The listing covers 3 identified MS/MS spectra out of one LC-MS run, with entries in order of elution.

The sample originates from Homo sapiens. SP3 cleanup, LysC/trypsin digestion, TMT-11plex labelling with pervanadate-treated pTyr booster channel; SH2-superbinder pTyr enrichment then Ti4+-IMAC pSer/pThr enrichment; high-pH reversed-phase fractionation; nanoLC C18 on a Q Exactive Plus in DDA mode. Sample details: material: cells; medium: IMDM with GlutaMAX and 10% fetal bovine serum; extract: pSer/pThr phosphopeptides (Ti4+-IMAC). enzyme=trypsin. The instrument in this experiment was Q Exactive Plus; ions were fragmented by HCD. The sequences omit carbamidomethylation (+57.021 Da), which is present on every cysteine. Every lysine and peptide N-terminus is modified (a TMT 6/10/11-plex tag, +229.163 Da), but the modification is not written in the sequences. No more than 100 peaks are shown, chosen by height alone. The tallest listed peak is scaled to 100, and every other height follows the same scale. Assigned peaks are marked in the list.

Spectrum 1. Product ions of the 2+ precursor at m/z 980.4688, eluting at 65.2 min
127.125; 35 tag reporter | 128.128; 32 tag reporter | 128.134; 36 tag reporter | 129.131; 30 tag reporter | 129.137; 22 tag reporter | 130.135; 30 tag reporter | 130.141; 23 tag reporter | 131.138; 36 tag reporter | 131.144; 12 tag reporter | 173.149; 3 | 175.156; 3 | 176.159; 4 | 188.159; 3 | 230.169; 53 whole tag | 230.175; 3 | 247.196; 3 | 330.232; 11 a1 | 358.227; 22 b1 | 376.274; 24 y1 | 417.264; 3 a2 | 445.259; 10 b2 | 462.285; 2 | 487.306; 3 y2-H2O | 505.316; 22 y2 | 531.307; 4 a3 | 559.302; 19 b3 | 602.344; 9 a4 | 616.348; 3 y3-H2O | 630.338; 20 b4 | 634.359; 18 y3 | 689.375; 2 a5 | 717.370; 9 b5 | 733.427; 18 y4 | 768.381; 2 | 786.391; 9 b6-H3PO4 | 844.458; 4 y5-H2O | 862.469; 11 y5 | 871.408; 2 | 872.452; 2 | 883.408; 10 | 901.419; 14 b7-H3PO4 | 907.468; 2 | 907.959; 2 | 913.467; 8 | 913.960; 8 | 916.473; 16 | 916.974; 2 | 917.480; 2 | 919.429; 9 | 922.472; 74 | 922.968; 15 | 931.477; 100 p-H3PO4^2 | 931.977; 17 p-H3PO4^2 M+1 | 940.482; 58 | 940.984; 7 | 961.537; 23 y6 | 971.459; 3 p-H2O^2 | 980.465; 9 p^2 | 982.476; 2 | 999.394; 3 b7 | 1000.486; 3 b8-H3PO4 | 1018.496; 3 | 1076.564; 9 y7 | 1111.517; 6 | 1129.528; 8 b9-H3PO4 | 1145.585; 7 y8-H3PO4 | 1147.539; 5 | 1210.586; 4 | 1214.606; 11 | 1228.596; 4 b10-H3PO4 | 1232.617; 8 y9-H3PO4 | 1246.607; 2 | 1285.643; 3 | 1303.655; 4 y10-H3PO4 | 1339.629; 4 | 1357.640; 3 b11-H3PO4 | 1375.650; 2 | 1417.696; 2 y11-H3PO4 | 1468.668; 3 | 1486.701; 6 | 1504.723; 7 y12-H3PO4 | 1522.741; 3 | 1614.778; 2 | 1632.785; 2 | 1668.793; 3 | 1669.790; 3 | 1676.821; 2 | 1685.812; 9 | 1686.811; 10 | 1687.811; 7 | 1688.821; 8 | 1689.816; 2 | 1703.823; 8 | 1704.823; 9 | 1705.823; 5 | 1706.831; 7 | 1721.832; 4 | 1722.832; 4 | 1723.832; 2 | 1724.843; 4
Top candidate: QSNASS(ph)DVEVEEK
Chance of being right: 90%
Not ruled out: QSNAS(ph)SDVEVEEK, probability 10%
Same sequence; the site is what is uncertain.
Backbone bonds with an ion: 12 of 12
Protein's organism: Homo sapiens

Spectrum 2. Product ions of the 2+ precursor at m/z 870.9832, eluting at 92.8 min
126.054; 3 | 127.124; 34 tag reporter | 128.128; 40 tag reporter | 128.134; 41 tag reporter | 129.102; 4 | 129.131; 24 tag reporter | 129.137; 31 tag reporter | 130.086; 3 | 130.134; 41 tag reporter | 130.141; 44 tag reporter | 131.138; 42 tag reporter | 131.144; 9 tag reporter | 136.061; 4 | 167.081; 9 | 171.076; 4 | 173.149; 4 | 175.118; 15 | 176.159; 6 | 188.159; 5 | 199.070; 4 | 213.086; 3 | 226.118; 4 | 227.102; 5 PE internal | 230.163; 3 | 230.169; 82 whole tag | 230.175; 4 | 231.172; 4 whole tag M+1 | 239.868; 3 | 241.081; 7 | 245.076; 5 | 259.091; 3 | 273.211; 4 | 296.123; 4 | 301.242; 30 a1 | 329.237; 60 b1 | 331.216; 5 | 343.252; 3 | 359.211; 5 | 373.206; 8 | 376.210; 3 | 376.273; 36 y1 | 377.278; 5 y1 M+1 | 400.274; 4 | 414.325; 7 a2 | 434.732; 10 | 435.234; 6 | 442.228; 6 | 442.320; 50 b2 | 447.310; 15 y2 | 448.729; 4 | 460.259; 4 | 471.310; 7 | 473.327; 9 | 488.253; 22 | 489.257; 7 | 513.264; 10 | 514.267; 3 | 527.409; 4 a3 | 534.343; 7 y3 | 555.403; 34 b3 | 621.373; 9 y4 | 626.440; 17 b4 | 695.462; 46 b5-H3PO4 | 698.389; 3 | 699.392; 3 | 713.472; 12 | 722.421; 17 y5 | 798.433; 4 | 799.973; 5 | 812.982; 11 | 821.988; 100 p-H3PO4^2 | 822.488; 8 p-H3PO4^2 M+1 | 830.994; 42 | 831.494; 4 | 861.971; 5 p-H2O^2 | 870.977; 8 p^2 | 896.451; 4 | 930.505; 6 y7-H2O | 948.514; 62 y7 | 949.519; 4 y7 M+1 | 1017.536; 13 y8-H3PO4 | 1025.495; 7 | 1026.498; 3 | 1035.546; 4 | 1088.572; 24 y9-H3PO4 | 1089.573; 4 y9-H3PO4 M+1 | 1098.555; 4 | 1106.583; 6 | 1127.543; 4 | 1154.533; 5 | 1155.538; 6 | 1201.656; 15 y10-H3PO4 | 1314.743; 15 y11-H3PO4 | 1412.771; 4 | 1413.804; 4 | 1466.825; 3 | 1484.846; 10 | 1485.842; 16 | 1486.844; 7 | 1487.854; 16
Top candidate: VILAS(ph)PETSSAK
Chance of being right: 99%
Backbone bonds with an ion: 10 of 11
Protein's organism: Homo sapiens

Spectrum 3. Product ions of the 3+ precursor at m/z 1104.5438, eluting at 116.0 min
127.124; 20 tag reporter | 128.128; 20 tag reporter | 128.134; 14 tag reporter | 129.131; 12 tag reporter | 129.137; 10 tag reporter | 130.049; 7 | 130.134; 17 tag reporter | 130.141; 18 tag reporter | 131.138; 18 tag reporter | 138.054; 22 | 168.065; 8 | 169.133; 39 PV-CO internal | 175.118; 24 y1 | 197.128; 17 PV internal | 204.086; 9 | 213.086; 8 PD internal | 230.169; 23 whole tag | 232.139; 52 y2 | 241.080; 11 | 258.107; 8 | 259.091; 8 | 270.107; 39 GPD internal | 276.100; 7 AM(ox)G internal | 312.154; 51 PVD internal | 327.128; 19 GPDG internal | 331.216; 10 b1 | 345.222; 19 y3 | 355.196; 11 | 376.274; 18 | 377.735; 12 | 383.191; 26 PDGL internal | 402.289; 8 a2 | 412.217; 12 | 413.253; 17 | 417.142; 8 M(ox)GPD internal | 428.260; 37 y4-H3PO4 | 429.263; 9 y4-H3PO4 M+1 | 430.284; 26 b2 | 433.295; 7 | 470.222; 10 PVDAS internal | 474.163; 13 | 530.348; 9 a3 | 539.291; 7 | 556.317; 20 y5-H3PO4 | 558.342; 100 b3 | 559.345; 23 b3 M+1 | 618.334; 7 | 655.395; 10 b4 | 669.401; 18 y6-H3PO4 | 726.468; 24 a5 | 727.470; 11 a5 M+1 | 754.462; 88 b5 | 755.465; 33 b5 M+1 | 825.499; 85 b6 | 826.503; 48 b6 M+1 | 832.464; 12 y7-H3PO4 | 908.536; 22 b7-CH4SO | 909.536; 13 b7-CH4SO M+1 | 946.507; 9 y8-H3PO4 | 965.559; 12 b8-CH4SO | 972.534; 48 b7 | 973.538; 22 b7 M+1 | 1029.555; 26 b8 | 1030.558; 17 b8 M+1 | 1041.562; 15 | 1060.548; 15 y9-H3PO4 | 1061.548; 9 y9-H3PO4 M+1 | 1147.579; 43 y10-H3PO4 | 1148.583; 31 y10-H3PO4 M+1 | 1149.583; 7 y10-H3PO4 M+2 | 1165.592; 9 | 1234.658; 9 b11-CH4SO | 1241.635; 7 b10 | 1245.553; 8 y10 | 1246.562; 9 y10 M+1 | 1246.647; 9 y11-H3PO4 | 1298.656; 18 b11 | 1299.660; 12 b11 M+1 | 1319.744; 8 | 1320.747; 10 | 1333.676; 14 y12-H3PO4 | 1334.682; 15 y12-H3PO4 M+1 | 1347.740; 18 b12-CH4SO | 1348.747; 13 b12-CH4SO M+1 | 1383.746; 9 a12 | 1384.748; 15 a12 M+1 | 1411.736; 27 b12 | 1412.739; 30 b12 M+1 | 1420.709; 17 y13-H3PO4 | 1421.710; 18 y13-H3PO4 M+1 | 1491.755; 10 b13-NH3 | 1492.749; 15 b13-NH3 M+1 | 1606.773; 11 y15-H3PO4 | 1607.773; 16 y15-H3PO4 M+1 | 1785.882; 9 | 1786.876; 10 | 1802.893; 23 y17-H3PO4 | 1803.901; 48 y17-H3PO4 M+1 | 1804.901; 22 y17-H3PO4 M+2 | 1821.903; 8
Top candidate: TVQPVAM(ox)GPDGLPVDASSVSNNYIQT(ph)LGR
Chance of being right: 99%
Backbone bonds with an ion: 15 of 28
Protein's organism: Homo sapiens